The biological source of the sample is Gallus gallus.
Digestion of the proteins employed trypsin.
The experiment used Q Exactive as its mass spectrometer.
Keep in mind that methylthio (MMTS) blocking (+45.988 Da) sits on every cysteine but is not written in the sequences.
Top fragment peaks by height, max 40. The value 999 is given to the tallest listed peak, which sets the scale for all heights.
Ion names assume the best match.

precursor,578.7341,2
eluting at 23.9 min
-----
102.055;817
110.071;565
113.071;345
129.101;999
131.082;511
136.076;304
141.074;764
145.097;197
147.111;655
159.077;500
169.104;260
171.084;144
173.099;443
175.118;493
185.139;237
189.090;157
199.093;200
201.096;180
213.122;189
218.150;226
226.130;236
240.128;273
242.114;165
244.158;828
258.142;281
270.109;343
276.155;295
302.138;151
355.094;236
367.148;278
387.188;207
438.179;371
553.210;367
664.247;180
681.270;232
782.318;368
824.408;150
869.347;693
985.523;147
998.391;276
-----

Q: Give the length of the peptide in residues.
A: Peptide length = 11 residues.

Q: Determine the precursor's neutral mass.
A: 1155.454 Da = 2 × (m/z − 1.00728).

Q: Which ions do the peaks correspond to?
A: 129.101 y1-H2O | 102.055 E immonium | 869.347 y8 | 147.111 y1 | 131.082 a2 | 159.077 b2 | 438.179 y4 | 782.318 y7 | 553.210 y5 | 270.109 b3-H2O | 367.148 y3 | 998.391 y9 | 681.270 y6 | 218.150 y2 | 664.247 y6-NH3

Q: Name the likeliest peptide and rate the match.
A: GTESTQDACAK [99%]

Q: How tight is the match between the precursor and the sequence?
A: The error is 0.0 ppm, given a calculated m/z of 578.7341.

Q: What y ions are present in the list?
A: y1, y2, y3, y4, y5, y6, y7, y8 and y9.